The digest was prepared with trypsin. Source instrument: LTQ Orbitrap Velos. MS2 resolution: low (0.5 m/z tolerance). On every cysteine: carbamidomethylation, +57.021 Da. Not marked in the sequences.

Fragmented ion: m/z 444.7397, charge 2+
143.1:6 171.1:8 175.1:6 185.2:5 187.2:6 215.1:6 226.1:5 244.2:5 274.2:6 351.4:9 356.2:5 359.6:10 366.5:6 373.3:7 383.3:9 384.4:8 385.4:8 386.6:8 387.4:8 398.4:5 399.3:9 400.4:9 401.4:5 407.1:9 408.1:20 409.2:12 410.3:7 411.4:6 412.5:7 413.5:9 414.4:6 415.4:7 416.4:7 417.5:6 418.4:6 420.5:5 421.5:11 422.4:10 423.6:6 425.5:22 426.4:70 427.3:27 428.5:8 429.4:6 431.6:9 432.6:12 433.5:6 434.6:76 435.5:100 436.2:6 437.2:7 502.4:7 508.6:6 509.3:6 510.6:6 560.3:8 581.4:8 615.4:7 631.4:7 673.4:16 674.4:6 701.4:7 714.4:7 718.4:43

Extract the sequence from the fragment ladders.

The precursor's neutral mass is 887.465 Da, given m/z 444.7397 and charge 2+.

y ladder, read from the C-terminal end, beginning with water plus a proton (19.018):
y1 175.1: +156.1 = R
y2 274.2: +99.1 = V
y3 373.3: +99.1 = V
y4 502.4: +129.1 = E
y5 631.4: +129.0 = E
y6 718.4: +87.0 = S
From the final y ion to the full peptide (MH+): 170.1 = a gap that may be A + V, or G + L/I (this step gives no order)

b series, N-terminal end first, starting from the mass of a proton (1.007):
b2 171.1: +170.1 = a gap that may be A + V, or G + L/I (this step gives no order)
b? 615.4: +444.3 = a gap, left open
b? 714.4: +99.0 = V
The whole peptide (MH+ - H2O) lies 156.1 above the last b ion, matching R

From these steps alone: {170.1}SEEVVR.

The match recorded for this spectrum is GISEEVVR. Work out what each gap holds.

GI weighs 170.106, for the gap of 170.1.
The peptide's calculated mass is 887.471 Da.

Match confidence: 99%
Assignments: 143.1 a2 | 171.1 b2 | 175.1 y1 | 274.2 y2 | 356.2 y3-NH3 | 359.6 y6^2 | 373.3 y3 | 435.5 precursor-H2O^2 | 502.4 y4 | 615.4 b6 | 631.4 y5 | 714.4 b7 | 718.4 y6